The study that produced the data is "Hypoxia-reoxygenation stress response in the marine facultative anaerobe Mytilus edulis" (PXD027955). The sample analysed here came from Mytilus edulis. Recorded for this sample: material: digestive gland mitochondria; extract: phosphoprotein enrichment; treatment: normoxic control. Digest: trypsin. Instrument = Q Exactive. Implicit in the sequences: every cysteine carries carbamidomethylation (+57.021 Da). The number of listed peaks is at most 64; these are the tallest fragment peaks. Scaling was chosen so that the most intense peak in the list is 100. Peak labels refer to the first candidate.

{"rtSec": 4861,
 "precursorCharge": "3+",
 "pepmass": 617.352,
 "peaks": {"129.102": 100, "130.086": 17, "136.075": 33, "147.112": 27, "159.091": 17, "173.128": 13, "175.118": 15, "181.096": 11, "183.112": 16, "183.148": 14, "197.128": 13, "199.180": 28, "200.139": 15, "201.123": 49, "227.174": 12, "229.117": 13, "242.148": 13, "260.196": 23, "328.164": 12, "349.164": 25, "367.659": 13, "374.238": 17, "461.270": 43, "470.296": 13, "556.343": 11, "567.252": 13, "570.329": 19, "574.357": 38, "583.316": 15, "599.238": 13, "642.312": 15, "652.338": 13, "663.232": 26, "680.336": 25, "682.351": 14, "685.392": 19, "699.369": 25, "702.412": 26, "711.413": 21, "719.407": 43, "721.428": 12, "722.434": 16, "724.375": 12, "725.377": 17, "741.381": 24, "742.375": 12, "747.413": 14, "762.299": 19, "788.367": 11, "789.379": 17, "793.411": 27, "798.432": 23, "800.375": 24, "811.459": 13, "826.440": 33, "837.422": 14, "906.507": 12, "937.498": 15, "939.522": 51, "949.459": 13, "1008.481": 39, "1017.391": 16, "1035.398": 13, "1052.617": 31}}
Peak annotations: 147.112: y1, 260.196: y2, 583.316: y5, 711.413: y6, 826.440: y7, 939.522: y8, 1052.617: y9, 747.413: y13^2+, 811.459: y14^2+, 229.117: b2, 470.296: b4, 699.369: b6, 798.432: b7, 129.102: y1-18, 130.086: y1-17, 201.123: a2
Candidate: DLKLDNVLLDKEGHIK
Chance of being right: 99%
Modifications: none
Molecular formula: C82H140N22O26
Intensity explained: 34%
Backbone bonds with an ion: 11 of 15
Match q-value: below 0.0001
From protein: Protein kinase C (MEDL_32027, A0A8S3SD67)
Observed mass: 1849.034 Da
Order not fixed by the main ion series: D1-L2, D5-N6, E12-H14